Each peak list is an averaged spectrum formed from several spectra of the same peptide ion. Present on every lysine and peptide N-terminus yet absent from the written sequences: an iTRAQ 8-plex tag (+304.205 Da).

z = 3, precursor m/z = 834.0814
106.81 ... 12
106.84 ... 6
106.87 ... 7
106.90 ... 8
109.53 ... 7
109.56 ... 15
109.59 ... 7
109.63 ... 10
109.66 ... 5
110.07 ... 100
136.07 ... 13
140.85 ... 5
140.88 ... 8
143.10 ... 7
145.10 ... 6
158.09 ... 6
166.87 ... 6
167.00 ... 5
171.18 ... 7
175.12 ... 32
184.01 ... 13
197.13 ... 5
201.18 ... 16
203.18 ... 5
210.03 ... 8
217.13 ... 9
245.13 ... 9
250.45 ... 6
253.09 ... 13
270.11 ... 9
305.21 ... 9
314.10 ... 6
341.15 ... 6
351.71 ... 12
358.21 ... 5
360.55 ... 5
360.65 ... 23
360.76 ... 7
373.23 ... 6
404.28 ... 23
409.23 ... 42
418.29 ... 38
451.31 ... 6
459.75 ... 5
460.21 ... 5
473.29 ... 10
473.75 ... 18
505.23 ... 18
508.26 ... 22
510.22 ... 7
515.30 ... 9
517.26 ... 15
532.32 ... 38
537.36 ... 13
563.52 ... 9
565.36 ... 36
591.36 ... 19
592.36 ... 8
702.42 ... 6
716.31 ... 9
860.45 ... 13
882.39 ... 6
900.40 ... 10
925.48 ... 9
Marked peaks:
| m/z | ion |
|---|---|
| 110.07 | imm H |
| 409.23 | b4++ |
| 418.29 | b1+ |
| 532.32 | y4+ |
| 565.36 | b2+ |
| 175.12 | y1+ |
| 508.26 | b6-H2O++ |
| 473.75 | b5++ |
| 517.26 | b6++ |
| 136.07 | imm Y |
| 253.09 | internal-HD |
| 537.36 | a2+ |
| 351.71 | b3++ |
| 217.13 | internal-PF-CO |
| 925.48 | y7+ |
| 245.13 | internal-PF |
| 305.21 | intact tag |
| 515.30 | y4-NH3+ |
| 702.42 | b3+ |
| 158.09 | y1-NH3+ |
| 358.21 | internal-PFL |
Plausible peptides:
#1 LFHDESLANEDTYEPFLR | 0.99
Chemical formula: C106[13C]7H166N27[15N]O36; Theoretical neutral mass: 2499.2225 Da; Share of listed intensity explained: 54%; From protein: V-type proton ATPase subunit H (VHA-H, Q9LX65); Protein positions: 94-111; Order taken from the database: L7-D11, T12-E14, P15-L17

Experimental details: organism=Arabidopsis thaliana. Fragmentation: HCD.